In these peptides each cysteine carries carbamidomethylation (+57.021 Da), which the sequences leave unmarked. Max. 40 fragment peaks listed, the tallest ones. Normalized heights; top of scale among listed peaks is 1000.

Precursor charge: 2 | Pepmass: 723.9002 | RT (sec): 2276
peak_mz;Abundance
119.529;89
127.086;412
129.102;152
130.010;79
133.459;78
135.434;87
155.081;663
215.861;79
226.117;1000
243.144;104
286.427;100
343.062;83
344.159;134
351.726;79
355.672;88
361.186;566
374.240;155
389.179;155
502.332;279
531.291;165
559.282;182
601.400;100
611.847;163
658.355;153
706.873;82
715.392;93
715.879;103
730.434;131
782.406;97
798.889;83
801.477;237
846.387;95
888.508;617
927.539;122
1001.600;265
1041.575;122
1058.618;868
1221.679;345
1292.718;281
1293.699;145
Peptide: GPAYGLSAEVKNKL
Confidence in the match: confident, 99%
Modifications: none | Molecular formula: C65H107N17O20 | Precursor mass error: -1.4 ppm | Share of listed intensity explained: 79% | Organism: Homo sapiens
Fragment ions:
| m/z | ion |
|---|---|
| 374.240 | y3 |
| 502.332 | y4 |
| 601.400 | y5 |
| 730.434 | y6 |
| 801.477 | y7 |
| 888.508 | y8 |
| 1001.600 | y9 |
| 1058.618 | y10 |
| 1221.679 | y11 |
| 1292.718 | y12 |
| 155.081 | b2 |
| 226.117 | b3 |
| 389.179 | b4 |
| 559.282 | b6 |
| 846.387 | b9 |
| 658.355 | b13^2 |
| 1041.575 | y10-NH3 |
| 127.086 | a2 |
| 361.186 | a4 |
| 531.291 | a6 |
| 715.392 | p-NH3^2 |
| 243.144 | int. KN |

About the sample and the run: Species sampled: Homo sapiens. Fragmented using HCD.